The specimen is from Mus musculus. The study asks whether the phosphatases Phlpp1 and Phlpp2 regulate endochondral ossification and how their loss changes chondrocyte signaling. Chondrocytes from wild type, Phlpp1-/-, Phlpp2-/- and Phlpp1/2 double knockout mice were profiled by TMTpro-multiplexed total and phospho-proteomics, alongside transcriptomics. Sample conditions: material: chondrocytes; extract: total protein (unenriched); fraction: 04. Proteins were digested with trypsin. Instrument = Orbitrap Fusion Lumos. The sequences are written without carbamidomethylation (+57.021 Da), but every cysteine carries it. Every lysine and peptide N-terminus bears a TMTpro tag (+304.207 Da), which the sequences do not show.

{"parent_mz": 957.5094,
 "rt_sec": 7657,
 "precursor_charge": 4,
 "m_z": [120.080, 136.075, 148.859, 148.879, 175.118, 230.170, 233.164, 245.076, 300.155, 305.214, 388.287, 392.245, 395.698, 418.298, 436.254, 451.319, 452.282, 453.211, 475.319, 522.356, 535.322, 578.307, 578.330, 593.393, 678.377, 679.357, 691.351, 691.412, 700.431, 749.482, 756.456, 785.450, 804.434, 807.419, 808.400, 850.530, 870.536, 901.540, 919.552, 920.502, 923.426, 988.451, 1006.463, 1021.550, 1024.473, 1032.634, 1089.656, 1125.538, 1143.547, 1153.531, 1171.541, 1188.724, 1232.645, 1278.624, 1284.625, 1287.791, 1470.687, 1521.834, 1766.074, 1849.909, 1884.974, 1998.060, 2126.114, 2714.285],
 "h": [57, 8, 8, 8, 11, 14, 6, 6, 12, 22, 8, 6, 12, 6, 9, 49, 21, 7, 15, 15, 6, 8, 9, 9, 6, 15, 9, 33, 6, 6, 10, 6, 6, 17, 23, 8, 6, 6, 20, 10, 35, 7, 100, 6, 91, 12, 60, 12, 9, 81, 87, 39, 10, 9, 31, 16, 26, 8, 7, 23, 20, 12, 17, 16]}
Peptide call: GLPQLGTLGAGN[Deamidated]HYAEIQVVDEIFNEYAAK - 80%
Precursor neutral mass: 3826.008 Da
Peak labels: immonium F (120.080), y1 (451.319), whole tag (305.214), b16 (1884.974), b18 (2126.114), y2 (522.356), b2 (475.319), b17 (1998.060), y4 (756.456), y3 (593.393), immonium Y (136.075), b13 (1521.834), b6 (870.536), b4 (700.431)